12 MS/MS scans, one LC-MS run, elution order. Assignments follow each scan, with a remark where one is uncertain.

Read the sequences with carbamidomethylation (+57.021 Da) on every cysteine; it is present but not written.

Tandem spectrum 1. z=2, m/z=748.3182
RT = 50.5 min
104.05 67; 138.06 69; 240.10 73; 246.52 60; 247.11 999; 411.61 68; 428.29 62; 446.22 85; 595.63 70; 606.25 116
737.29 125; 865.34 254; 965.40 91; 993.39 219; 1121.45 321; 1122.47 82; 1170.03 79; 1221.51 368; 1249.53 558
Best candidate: RGTMCMQQQQPM 0.99
Chemical formula: C57H98N20O19S4
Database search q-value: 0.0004
Termini: one end was not made by the enzyme
Peak labels: 247.11 [y_2] | 1249.53 [b_10] | 1121.45 [b_9] | 865.34 [b_7] | 993.39 [b_8] | 737.29 [b_6] | 606.25 [b_5] | 446.22 [b_4] | 104.05 [M immonium]

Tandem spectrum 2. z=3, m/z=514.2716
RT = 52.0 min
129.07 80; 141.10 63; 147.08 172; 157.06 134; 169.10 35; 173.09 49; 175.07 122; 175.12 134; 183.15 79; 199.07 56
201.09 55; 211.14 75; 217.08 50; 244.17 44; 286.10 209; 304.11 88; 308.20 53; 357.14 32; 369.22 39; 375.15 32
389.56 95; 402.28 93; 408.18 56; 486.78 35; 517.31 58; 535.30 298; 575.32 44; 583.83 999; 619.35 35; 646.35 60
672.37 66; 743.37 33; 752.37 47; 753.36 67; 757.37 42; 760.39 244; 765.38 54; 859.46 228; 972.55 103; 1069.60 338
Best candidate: SSEAPPLVNEDVKR 0.99
Chemical formula: C65H109N19O24
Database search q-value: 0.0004
From protein: Dolichyl-diphosphooligosaccharide--protein glycosyltransferase subunit 1 (Rpn1, Q91YQ5)
Termini: one end was not made by the enzyme
Peak labels: 583.83 [y_10(2+)] | 1069.60 [y_9] | 535.30 [y_9(2+)] | 760.39 [y_6] | 859.46 [y_7] | 286.10 [b_3-H2O] | 147.08 [a_2] | 175.12 [y_1] | 157.06 [b_2-H2O] | 175.07 [b_2] | 972.55 [y_8] | 402.28 [y_3] | 304.11 [b_3] | 183.15 [internal PL-CO] | 211.14 [internal PL] | 141.10 [internal AP-CO] | 646.35 [y_5] | 517.31 [y_4] | 199.07 [internal SE-H2O] | 201.09 [internal EA] | 308.20 [internal PPL] | 217.08 [internal SE] | 173.09 [internal EA-CO] | 619.35 [y_11(2+)] | 486.78 [y_8(2+)] | 169.10 [internal AP] | 743.37 [y_6-NH3] | 357.14 [b_4-H2O] | 375.15 [b_4]

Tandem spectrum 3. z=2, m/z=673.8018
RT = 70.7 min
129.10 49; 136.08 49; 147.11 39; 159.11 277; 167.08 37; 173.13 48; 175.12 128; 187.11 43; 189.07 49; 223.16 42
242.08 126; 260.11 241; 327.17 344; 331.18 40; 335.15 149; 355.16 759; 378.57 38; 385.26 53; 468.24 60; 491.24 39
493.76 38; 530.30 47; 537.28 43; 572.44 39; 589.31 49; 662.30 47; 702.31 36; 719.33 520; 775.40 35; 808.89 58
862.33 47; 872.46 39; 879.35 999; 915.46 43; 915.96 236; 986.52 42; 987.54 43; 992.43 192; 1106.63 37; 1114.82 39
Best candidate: SN(-nh3)GLICGGNGVCR 0.70
Peak labels: 879.35 [y_8] | 355.16 [b_4] | 719.33 [y_7] | 327.17 [a_4] | 260.11 [internal VC] | 992.43 [y_9] | 335.15 [y_2] | 175.12 [y_1] | 242.08 [b_3] | 468.24 [b_5] | 862.33 [y_8-NH3] | 662.30 [y_6] | 491.24 [y_4] | 702.31 [y_7-NH3]

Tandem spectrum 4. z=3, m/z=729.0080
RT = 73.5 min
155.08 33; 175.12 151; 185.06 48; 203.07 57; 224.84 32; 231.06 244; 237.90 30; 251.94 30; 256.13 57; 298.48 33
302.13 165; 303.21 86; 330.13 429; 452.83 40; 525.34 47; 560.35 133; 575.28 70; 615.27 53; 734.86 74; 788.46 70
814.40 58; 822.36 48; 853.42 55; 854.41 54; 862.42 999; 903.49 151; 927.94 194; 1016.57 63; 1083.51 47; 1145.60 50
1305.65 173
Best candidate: DDVMPGTYCEIDLDKEKR with an M+1 precursor 0.99
Chemical formula: C91H146N24O34S2
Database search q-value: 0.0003
From protein: Transmembrane 9 superfamily member 3 (Tm9sf3, Q9ET30)
Peak labels: 862.42 [y_14(2+)] | 330.13 [b_3] | 231.06 [b_2] | 927.94 [y_15(2+)] | 1305.65 [y_10] | 302.13 [a_3] | 903.49 [y_7] | 175.12 [y_1] | 560.35 [y_4] | 303.21 [y_2] | 734.86 [y_11(2+)] | 788.46 [y_6] | 1016.57 [y_8] | 203.07 [a_2] | 256.13 [internal PGT] | 853.42 [y_14-H2O(2+)] | 155.08 [internal PG]

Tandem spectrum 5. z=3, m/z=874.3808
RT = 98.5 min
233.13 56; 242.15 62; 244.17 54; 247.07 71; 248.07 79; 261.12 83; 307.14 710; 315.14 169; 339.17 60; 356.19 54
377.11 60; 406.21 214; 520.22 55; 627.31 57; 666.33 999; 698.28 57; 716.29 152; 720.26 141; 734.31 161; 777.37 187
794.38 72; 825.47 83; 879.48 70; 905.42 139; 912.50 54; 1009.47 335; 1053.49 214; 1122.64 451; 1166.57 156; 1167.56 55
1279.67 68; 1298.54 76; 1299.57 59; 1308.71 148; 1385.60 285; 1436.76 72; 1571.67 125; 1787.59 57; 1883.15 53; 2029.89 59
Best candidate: MDTESGLWQSVSCESQQPYVCK with an M+2 precursor 0.90
Chemical formula: C109H167N29O40S3
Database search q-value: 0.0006
From protein: Lymphocyte antigen 75 (Ly75, Q60767)
Peak labels: 666.33 [y_5] | 307.14 [y_2] | 1009.47 [y_8] | 1385.60 [y_11] | 406.21 [y_3] | 777.37 [y_6-NH3] | 315.14 [internal WQ] | 734.31 [b_7] | 716.29 [b_7-H2O] | 905.42 [y_7-NH3] | 1571.67 [y_13] | 261.12 [internal PY] | 248.07 [internal SC] | 1298.54 [y_10] | 794.38 [y_6] | 247.07 [b_2] | 377.11 [internal SCE] | 233.13 [internal PY-CO] | 520.22 [internal PYVC]

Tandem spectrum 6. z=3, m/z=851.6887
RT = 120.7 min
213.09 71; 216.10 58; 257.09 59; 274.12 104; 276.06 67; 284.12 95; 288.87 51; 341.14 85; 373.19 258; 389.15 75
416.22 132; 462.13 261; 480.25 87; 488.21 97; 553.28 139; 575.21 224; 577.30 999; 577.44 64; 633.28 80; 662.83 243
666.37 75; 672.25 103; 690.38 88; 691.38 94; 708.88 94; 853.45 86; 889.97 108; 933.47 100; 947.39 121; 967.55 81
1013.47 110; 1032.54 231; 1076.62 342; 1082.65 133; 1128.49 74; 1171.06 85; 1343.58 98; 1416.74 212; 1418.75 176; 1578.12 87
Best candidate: ICDADPFQMEN(deam)TDCYLPDAFK with an M+2 precursor 0.55; alternatively ICDADPFQMENTDCYLPDAFK with an M+3 precursor 0.25; alternatively ICDADPFQ(deam)MENTDCYLPDAFK with an M+2 precursor 0.05
From protein: Adhesion G protein-coupled receptor L2 (Adgrl2, Q8JZZ7)
Peak labels under the best match: 577.30 [y_5] | 462.13 [internal CDAD] | 373.19 [internal PFQ] | 575.21 [b_5] | 947.39 [b_8] | 1013.47 [y_8] | 274.12 [b_2] | 672.25 [b_6] | 284.12 [internal ADP] | 691.38 [y_6 13C] | 690.38 [y_6] | 480.25 [y_4] | 853.45 [y_7] | 389.15 [b_3] | 1128.49 [y_9]

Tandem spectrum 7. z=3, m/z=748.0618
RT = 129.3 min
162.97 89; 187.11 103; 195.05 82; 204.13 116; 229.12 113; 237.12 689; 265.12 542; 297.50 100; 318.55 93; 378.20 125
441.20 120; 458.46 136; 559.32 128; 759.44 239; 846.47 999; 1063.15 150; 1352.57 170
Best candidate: TYIVEETVGQYLSSINLQGK 0.90
Chemical formula: C100H160N24O34
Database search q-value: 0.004
From protein: Protein odr-4 homolog (Odr4, Q4PJX1)
Peak labels: 846.47 [y_8] | 237.12 [a_2] | 265.12 [b_2] | 759.44 [y_7] | 559.32 [y_5] | 378.20 [b_3] | 204.13 [y_2] | 229.12 [internal VE] | 187.11 [y_2-NH3]

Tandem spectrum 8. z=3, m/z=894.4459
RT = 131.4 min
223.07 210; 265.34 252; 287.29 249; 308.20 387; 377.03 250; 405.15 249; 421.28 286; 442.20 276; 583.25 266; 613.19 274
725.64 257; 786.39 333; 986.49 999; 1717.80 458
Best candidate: LPPIPYPNAPCFNNVAEYESFLK with an M+1 precursor 0.60
Peak labels: 986.49 [y_8] | 1717.80 [y_14] | 308.20 [b_3] | 786.39 [y_6] | 421.28 [b_4]

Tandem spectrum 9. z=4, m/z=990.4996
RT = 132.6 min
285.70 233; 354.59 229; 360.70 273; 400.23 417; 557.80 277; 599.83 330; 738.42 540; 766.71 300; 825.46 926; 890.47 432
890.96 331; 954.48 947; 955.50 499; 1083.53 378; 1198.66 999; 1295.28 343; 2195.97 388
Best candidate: LLLFSSPGEAPNTPSSSEEFSPPNGSLFIESPQLPQR with an M+2 precursor 0.55
Peak labels: 954.48 [y_8] | 825.46 [y_7] | 738.42 [y_6] | 890.47 [y_16(2+)] | 400.23 [y_3]

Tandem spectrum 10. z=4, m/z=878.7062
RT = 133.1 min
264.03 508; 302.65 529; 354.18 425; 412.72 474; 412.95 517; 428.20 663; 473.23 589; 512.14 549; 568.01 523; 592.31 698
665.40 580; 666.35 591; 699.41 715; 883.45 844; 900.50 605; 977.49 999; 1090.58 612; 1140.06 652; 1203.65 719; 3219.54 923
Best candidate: NSPVFELLPCGIIQGEPGAQAQLITFHPSFNK with an M+2 precursor 0.55
Peak labels: 977.49 [y_8] | 883.45 [b_8-NH3] | 1203.65 [y_10] | 699.41 [internal PVFELL] | 592.31 [y_5] | 428.20 [internal LPCG] | 1090.58 [y_9] | 666.35 [y_11(2+)] | 354.18 [internal PGAQ]

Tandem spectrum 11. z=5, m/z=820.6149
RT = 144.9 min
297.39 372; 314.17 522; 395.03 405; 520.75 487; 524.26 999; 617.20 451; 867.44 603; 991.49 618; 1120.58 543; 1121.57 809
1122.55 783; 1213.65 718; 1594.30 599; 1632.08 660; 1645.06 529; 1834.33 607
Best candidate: ALEAFDLDPAQWGVNVQPYSGSPANLAAYTALLQPHDR with an M+3 precursor 0.55
Peak labels: 524.26 [y_4] | 1121.57 [y_21(2+)] | 1213.65 [y_10] | 991.49 [y_19(2+)] | 867.44 [y_16-NH3(2+)] | 314.17 [b_3]

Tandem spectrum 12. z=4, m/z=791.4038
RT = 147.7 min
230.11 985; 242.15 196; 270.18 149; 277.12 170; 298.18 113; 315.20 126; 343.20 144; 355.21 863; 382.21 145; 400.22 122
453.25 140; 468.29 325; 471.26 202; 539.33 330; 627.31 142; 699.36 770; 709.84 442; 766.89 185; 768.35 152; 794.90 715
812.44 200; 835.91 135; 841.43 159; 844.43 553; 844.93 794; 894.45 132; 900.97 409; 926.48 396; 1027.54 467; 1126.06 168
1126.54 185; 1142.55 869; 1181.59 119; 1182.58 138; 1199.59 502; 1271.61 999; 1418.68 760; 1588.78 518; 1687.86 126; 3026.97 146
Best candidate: SAAIGALQEASEAYLVGLFEDTNLCAIHAK 0.99
Chemical formula: C139H220N36O46S
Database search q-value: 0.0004
Termini: one end was not made by the enzyme
Peak labels: 1271.61 [y_11] | 230.11 [b_3] | 1142.55 [y_10] | 355.21 [y_3] | 844.93 [y_15(2+) 13C] | 699.36 [y_6] | 1418.68 [y_12] | 794.90 [y_14(2+)] | 844.43 [y_15(2+)] | 1588.78 [y_14] | 1199.59 [b_13] | 1027.54 [y_9] | 709.84 [y_12(2+)] | 900.97 [y_16(2+)] | 926.48 [y_8] | 539.33 [y_5] | 468.29 [y_4] | 471.26 [b_6] | 812.44 [y_7] | 242.15 [internal LQ] | 277.12 [internal FE] | 1126.06 [y_20(2+)] | 841.43 [b_9] | 270.18 [internal LVG] | 382.21 [b_5-H2O] | 343.20 [b_4] | 627.31 [y_11-H2O(2+)] | 453.25 [b_6-H2O] | 1182.58 [b_13-NH3] | 835.91 [y_15-NH3(2+)] | 315.20 [a_4] | 1687.86 [y_15] | 400.22 [b_5] | 1181.59 [b_13-H2O]

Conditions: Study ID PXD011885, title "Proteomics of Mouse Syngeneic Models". The sample was obtained from Mus musculus. Ten commonly used mouse syngeneic tumor models were characterised by proteomics, alongside genomics and transcriptomics, to compare them with human tumors for immuno-oncology model selection. Cells grown in vitro and tumors grown in immunocompetent strain-matched mice were split into membrane-enriched and soluble fractions. These runs are membrane fractions, one per model. Sample details: strain: 4T1; tumor type: breast cancer; extract: membrane-enriched fraction. Protein cleavage by trypsin. The spectra come from Q Exactive, and fragmentation was by HCD.